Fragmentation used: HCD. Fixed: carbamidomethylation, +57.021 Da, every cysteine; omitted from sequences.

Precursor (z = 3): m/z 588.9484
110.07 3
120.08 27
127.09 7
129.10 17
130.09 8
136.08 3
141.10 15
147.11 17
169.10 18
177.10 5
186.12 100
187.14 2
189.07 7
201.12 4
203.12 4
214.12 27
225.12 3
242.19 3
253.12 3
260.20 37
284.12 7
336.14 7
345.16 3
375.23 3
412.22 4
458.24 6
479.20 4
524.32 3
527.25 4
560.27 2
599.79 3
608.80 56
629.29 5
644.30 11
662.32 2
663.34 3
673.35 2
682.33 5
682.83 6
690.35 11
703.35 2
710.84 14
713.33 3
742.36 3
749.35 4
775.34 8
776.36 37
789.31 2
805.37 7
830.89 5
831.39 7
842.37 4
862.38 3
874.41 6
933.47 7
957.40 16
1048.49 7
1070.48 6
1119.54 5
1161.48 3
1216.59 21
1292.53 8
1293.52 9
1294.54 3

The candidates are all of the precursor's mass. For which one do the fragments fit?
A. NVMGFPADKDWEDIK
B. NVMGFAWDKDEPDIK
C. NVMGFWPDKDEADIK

Candidate A. b and y ions matched: 16 for A, 10 for B and 11 for C.

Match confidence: near certain, 99%
Interpreted peaks:
| m/z | ion |
|---|---|
| 120.08 | immonium F |
| 129.10 | y1-H2O+ |
| 130.09 | y1-NH3+ |
| 141.10 | internal PA-CO |
| 147.11 | y1+ |
| 169.10 | internal PA |
| 186.12 | a2+ |
| 189.07 | internal MG |
| 214.12 | b2+ |
| 242.19 | y2-H2O+ |
| 260.20 | y2+ |
| 284.12 | internal PAD |
| 336.14 | internal MGF |
| 345.16 | b3+ |
| 375.23 | y3+ |
| 412.22 | internal PADK |
| 458.24 | y7-H2O++ |
| 527.25 | internal PADKD |
| 560.27 | y9++ |
| 599.79 | y10-H2O++ |
| 608.80 | y10++ |
| 682.33 | y11++ |
| 682.83 | y11++ isotope |
| 690.35 | y5+ |
| 710.84 | y12++ |
| 713.33 | internal PADKDW |
| 776.36 | y13++ |
| 805.37 | y6+ |
| 933.47 | y7+ |
| 1048.49 | y8+ |
| 1119.54 | y9+ |
| 1216.59 | y10+ |